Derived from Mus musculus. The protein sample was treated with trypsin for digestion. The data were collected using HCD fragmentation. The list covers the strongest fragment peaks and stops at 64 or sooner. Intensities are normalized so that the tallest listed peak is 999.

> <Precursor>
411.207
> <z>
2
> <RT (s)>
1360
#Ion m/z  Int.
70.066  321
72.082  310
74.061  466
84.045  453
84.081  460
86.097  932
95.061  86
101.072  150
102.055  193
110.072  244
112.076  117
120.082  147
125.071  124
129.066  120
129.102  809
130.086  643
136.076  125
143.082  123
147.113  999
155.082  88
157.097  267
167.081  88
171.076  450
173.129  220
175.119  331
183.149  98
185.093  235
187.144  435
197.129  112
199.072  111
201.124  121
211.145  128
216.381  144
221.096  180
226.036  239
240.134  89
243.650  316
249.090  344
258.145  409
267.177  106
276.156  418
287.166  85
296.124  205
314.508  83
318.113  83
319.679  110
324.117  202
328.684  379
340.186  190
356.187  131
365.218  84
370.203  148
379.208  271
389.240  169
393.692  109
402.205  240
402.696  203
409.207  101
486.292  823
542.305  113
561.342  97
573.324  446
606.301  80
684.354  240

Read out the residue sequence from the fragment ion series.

Since the precursor at m/z 411.207 has charge 2+, its neutral mass is 820.399 Da.

Starting from water plus a proton (19.018), the y series reads from the C-terminus:
y1 147.113: +128.095 = K
y2 276.156: +129.043 = E
y3 389.240: +113.084 = L/I
y4 486.292: +97.052 = P
y5 573.324: +87.032 = S
From the last y ion to the intact peptide (MH+): 248.08 = possibly M(+15.99) + T

Putting the steps together: [gap 248.08]SPLEK. This is not a full sequence. Mass does not tell L from I, so L stands for either.

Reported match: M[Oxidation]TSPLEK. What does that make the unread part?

M[Oxidation]T accounts for the 248.08 gap (calc. 248.083).
Peptide mass: 820.400 Da (calculated).

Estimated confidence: 0.99
Peak assignments:
147.113: y1
276.156: y2
389.240: y3
486.292: y4
243.650: y4²⁺
573.324: y5
287.166: y5²⁺
249.090: b2
129.102: y1-H2O
130.086: y1-NH3
258.145: y2-H2O
328.684: y6-H2O²⁺
185.093: b2-CH4SO
318.113: b3-H2O
221.096: a2
379.208: prec-CH4SO²⁺
402.205: prec-H2O²⁺
402.696: prec-NH3²⁺
183.149: PL-CO internal
211.145: PL internal
340.186: PLE internal
70.066: immonium P
74.061: immonium T
84.045: immonium E-H2O
84.081: immonium K-NH3
86.097: immonium L/I
102.055: immonium E